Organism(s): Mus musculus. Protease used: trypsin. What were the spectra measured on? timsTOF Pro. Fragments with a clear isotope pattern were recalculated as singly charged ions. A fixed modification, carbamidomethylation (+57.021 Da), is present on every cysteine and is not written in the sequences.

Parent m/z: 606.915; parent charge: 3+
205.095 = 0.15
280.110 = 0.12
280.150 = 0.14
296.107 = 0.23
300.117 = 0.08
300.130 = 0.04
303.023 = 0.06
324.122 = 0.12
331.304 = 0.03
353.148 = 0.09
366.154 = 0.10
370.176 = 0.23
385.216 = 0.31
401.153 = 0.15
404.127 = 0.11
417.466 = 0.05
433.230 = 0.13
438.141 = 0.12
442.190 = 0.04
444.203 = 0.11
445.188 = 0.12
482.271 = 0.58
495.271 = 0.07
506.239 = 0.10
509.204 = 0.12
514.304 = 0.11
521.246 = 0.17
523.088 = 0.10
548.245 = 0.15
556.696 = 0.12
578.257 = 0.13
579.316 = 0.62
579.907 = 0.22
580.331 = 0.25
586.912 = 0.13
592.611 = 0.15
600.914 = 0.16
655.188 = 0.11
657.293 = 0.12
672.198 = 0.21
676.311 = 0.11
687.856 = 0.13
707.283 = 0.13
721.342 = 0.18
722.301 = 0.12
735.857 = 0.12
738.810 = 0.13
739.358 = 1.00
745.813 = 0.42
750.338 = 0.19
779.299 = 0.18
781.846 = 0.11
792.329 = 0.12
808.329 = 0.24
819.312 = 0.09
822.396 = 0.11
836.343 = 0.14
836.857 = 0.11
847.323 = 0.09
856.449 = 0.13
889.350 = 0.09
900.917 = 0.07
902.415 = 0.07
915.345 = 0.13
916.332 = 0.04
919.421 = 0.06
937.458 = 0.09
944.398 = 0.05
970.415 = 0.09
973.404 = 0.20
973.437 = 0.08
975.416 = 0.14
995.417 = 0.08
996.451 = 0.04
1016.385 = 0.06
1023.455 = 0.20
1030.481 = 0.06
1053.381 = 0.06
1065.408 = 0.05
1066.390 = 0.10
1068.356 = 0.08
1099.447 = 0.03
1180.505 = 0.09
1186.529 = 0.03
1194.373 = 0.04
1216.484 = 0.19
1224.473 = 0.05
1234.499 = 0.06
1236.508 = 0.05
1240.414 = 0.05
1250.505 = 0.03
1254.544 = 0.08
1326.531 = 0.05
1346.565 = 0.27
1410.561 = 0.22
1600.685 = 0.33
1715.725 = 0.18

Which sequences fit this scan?
FGGFCYNSM(ox)CPPHTK
Chance of being right: 99%
Competing matches: none found

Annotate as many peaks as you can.
205.095 is b2; 370.176 is y6²⁺; 385.216 is y3; 438.141 is int CYN; 482.271 is y4; 579.316 is y5; 600.914 is p-H2O³⁺; 721.342 is y6-H2O; 739.358 is y6; 779.299 is y12²⁺; 836.343 is y14²⁺; 915.345 is b8-H2O; 916.332 is b8-NH3; 973.437 is y8; 1016.385 is b9-CH4SO; 1023.455 is y9-CH4SO; 1186.529 is y10-CH4SO; 1240.414 is b10; 1250.505 is y10; 1410.561 is y11